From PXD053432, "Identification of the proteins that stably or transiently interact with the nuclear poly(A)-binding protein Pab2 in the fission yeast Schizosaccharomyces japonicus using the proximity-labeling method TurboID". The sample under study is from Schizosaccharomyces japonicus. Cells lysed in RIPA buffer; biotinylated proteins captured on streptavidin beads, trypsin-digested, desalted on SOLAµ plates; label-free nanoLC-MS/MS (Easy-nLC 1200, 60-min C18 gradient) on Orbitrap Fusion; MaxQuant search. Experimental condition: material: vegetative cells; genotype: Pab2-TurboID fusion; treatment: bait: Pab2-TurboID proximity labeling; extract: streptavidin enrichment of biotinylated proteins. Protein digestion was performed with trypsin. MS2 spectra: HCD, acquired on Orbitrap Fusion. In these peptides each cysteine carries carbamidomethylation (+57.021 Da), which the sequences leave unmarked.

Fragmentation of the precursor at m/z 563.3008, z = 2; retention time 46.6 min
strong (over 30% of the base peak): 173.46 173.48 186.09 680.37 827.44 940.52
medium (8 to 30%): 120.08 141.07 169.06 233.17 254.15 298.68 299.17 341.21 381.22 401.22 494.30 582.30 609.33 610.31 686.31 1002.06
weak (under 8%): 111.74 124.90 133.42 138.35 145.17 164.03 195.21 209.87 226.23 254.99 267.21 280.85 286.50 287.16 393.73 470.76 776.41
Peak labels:
381.22 y_3 +YAK
494.30 y_4 +I
609.33 y_5 +D
680.37 y_6 +A
827.44 y_7 +F
940.52 y_8 +L
470.76 y_8 2+
186.09 b_2 +AN
299.17 b_3 +L
169.06 b_2-NH3
120.08 Imm-F
Potential peptides:
- ANLFADIYAK [very strong, 99%]
Modifications: none | Formula: C53H80N12O15 | Mass error: +0.4 ppm | Intensity explained: 56% | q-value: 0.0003 | Taxon: Schizosaccharomyces japonicus | Neutral mass: 1124.587 Da